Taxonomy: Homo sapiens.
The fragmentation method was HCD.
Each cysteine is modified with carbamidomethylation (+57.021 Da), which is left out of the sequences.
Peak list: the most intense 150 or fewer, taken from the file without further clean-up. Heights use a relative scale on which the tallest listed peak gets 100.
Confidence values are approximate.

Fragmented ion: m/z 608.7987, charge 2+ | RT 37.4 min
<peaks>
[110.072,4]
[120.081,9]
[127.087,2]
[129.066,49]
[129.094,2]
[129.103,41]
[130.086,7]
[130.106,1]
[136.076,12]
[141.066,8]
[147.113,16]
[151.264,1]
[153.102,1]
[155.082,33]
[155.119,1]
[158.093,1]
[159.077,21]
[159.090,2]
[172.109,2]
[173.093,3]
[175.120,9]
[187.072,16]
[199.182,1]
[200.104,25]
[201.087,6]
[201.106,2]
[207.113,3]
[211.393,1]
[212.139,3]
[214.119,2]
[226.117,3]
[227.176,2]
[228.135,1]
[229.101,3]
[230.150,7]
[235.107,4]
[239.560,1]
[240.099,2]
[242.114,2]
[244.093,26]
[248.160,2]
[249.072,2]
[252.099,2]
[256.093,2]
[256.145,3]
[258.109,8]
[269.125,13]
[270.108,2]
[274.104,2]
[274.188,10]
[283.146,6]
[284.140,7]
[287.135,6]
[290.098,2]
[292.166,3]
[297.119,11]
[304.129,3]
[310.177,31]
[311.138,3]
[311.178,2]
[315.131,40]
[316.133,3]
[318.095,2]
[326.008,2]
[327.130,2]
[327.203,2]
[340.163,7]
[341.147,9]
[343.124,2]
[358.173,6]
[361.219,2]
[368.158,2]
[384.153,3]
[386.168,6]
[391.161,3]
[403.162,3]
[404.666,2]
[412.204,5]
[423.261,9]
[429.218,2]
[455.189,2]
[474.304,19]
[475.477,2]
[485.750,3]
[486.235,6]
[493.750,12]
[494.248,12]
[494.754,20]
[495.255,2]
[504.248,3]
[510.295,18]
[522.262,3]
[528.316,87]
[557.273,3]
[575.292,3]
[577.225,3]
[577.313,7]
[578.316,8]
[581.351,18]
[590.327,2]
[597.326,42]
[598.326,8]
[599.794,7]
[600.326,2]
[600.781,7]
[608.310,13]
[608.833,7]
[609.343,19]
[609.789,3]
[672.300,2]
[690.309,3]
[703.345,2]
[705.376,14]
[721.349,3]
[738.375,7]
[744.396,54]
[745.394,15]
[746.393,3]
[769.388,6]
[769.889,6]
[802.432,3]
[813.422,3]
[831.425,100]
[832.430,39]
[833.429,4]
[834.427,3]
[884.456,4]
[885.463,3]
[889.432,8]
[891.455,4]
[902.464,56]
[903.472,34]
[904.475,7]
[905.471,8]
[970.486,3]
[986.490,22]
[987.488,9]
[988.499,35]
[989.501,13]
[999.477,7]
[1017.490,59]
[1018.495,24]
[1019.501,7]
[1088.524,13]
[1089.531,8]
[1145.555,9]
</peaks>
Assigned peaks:
  147.113 y(1) +K
  310.177 y(2) +Y
  423.261 y(3) +L
  510.295 y(4) +S
  597.326 y(5) +S
  744.396 y(6) +F
  831.425 y(7) +S
  902.464 y(8) +A
  1017.490 y(9) +D
  1088.524 y(10) +A
  1145.555 y(11) +G
  129.066 b(2) +AG
  200.104 b(3) +A
  315.131 b(4) +D
  386.168 b(5) +A
  129.103 y(1)-H2O
  130.086 y(1)-NH3
  292.166 y(2)-H2O
  813.422 y(7)-H2O
  884.456 y(8)-H2O
  999.477 y(9)-H2O
  297.119 b(4)-H2O
  368.158 b(5)-H2O
  455.189 b(6)-H2O
  172.109 a(3)
  287.135 a(4)
  358.173 a(5)
  599.794 parent-H2O^2
  141.066 internal-AS-H2O
  159.077 internal-AS
  187.072 internal-AD
  207.113 internal-SF-CO
  235.107 internal-SF
  244.093 internal-GAD
  256.093 internal-DAS-H2O
  258.109 internal-ADA
  274.104 internal-DAS
  120.081 immonium F
  136.076 immonium Y
  130.106 y(1)-H2O iso1
  201.106 b(3) iso1
  311.178 y(2) iso1
  316.133 b(4) iso1
  598.326 y(5) iso1
  745.394 y(6) iso1
  746.393 y(6) iso2
  832.430 y(7) iso1
  833.429 y(7) iso2
  834.427 y(7) iso3
  885.463 y(8)-H2O iso1
  903.472 y(8) iso1
  904.475 y(8) iso2
  1018.495 y(9) iso1
  1019.501 y(9) iso2
  1089.531 y(10) iso1
Ranking:
1. AGADASFSSLYK (prob. 99%)
Mass error: +4.7 ppm | Share of listed intensity explained: 60% | Bonds covered: 11 of 11 | Order taken from the database: none